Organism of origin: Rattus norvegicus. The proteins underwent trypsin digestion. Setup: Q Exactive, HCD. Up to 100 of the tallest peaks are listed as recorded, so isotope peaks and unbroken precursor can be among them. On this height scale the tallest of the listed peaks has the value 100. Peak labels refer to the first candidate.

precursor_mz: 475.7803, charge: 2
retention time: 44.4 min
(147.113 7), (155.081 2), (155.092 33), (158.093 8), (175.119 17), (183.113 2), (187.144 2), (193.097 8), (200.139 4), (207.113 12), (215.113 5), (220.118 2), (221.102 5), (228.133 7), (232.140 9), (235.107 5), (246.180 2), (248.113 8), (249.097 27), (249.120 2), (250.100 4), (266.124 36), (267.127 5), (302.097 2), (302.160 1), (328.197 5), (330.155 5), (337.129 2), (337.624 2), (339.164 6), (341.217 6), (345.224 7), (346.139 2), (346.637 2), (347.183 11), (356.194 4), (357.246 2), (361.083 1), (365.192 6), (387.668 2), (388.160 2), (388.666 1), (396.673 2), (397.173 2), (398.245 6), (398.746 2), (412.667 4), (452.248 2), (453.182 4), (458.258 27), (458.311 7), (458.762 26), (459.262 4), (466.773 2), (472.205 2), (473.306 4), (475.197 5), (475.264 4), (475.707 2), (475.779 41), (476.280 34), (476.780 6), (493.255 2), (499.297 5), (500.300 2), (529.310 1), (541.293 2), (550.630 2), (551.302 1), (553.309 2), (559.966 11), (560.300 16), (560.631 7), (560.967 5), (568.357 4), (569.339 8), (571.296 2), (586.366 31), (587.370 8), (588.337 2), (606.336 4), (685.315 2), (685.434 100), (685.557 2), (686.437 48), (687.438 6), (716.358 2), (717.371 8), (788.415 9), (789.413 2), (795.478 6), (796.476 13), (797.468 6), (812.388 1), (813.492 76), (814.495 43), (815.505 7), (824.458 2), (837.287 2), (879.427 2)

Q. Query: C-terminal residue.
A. Arginine, written R.

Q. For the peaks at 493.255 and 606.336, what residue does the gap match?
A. Gap 113.081: leucine or isoleucine (L/I), residue mass 113.084.

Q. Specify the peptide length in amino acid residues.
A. Length: 8 residues.

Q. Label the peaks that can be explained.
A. 175.119 -> y1, 232.140 -> y2, 345.224 -> y3, 458.311 -> y4, 586.366 -> y5, 685.434 -> y6, 813.492 -> y7, 266.124 -> b2, 365.192 -> b3, 493.255 -> b4, 606.336 -> b5, 158.093 -> y1-NH3, 215.113 -> y2-NH3, 328.197 -> y3-NH3, 569.339 -> y5-NH3, 248.113 -> b2-H2O, 249.097 -> b2-NH3, 347.183 -> b3-H2O, 466.773 -> prec-H2O²⁺, 475.779 -> prec²⁺, 200.139 -> int QV-CO, 228.133 -> int QV, 341.217 -> int VQL, 356.194 -> int QVQ, 250.100 -> b2-NH3 13C, 267.127 -> b2 13C, 476.280 -> prec²⁺ 13C, 476.780 -> prec²⁺ 13C2, 587.370 -> y5 13C, 686.437 -> y6 13C, 687.438 -> y6 13C2, 814.495 -> y7 13C, 815.505 -> y7 13C2

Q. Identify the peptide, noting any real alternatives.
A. HQVQLLGR (prob. 99%)

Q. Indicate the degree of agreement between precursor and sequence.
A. Error in ppm: +0.3 (calculated m/z 475.7802).

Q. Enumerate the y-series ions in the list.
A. y1, y2, y3, y4, y5, y6 and y7.

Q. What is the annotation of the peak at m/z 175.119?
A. Ion: y1. m/z: 175.119. Corresponds to the last residue (R), charge 1+.

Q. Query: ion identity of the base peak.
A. The ion y6 accounts for m/z 685.434: the last 6 residues (VQLLGR), charge 1+.